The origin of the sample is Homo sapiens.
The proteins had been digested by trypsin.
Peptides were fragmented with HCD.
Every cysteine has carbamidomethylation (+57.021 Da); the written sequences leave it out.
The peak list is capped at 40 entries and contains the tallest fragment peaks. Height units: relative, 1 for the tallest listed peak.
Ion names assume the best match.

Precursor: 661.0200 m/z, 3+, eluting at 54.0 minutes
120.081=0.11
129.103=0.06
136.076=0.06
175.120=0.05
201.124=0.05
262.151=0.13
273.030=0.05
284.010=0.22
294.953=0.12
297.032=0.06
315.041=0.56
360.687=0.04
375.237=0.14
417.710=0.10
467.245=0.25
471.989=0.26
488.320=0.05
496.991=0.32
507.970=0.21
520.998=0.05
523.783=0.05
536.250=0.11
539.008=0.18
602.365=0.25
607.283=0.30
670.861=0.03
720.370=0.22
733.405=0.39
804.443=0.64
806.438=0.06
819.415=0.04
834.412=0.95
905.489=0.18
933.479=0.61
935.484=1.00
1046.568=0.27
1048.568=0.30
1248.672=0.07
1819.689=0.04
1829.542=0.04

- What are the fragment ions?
  imm(Y) at 136.076 | y1 at 175.120 | int(IS) at 201.124 | y2 at 262.151 | b6++ at 360.687 | y3 at 375.237 | b7++ at 417.710 | b8++ at 467.245 | y4 at 488.320 | b9++ at 523.783 | b4 at 536.250 | y5 at 602.365 | b5 at 607.283 | b6 at 720.370 | y6 at 733.405 | y7 at 804.443 | b7 at 834.412 | a8 at 905.489 | b8 at 933.479 | y8 at 935.484 | b9 at 1046.568 | y9 at 1048.568

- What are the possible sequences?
  #1 RTYDALNVLMAMNIISR - 0.99

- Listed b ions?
  b4, b5, b6, b7, b8 and b9.

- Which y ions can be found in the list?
  y1, y2, y3, y4, y5, y6, y7, y8 and y9.

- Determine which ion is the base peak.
  m/z: 935.484 | Ion: y8 | Description: the last 8 residues (MAMNIISR), charge 1+

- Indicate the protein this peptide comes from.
  Transcription factor Dp family member 3 (TFDP3, Q5H9I0), residues 163 to 179.